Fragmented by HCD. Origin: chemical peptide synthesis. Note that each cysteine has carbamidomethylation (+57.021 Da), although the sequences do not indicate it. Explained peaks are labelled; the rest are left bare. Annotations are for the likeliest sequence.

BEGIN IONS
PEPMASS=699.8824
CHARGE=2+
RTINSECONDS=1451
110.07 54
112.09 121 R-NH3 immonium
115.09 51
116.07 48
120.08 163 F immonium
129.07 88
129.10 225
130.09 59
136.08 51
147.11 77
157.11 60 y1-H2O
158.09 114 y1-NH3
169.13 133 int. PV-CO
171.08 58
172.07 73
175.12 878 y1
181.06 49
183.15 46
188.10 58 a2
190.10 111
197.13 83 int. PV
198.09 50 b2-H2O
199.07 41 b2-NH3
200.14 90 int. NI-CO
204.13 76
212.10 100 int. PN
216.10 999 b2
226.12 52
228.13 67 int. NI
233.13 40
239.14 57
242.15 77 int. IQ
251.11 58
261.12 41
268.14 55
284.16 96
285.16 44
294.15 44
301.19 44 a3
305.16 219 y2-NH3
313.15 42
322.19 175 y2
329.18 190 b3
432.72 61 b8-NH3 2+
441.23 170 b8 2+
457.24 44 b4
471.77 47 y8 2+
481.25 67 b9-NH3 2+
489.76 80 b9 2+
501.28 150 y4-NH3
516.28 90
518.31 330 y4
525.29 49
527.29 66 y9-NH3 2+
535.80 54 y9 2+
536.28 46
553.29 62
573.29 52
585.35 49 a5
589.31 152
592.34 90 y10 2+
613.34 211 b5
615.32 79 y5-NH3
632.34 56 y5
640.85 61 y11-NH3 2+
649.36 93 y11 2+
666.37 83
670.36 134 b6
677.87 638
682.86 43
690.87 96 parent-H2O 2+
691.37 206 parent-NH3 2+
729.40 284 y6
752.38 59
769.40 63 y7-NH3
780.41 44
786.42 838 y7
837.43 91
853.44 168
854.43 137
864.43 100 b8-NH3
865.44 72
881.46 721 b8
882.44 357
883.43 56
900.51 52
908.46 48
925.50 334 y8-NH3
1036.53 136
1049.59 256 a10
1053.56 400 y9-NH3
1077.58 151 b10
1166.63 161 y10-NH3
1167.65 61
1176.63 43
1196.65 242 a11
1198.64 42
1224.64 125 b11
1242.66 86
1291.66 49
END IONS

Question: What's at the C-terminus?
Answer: It is arginine (R).

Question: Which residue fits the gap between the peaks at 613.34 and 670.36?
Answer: With a residue mass of 57.02, glycine (G) matches the gap of 57.02.

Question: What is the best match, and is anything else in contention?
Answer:
* TNIQRGPNPVFR (confidence 99%)